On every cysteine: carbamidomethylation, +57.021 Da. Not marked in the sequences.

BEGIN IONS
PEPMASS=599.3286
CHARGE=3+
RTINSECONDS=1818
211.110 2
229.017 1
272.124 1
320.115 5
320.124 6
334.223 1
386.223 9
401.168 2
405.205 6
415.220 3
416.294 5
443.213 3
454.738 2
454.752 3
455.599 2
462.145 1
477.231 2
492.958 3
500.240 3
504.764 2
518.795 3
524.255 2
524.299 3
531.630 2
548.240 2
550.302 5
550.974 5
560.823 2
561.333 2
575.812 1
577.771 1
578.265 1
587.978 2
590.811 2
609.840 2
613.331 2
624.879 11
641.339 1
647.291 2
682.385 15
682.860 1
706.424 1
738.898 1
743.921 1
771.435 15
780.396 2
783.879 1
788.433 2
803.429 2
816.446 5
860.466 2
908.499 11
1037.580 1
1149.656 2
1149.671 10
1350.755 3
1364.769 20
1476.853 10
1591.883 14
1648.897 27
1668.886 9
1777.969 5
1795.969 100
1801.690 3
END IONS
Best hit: FGDIDVLKHPEELRK (confidence 99%)
Modifications: none | Calculated mass: 1794.9628 Da | Precursor error: +0.6 ppm | Explained intensity: 70% | Bond coverage: 10 of 14 | Protein match: ABC transporter ATP-binding protein (CCNA_03681, A0A0H3CDR3) | Neutral mass: 1794.964 Da | Residues the ladder does not order: P10-E12, L13-K15
Ion assignments:
  1795.969 precursor
  1648.897 y14
  682.385 y11^2+
  771.435 y6
  1591.883 y13
  624.879 y10^2+
  908.499 y7
  1476.853 y12
  1149.671 y9
  386.223 y6^2+
  320.124 b3
  416.294 y3
  816.446 b14-H2O^2+
  550.302 y14^3+
  492.958 y12^3+
  518.795 y8^2+
  454.752 y7^2+
  443.213 internal DIDV
  548.240 b5
  401.168 internal GDID
  647.291 b6
  504.764 b9-NH3^2+

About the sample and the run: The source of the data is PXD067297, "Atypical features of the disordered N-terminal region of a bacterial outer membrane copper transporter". Sample origin: Caulobacter vibrioides NA1000. Conditions of this sample: strain: NA1000; medium: PYE. Digested with trypsin. Acquired on timsTOF Pro.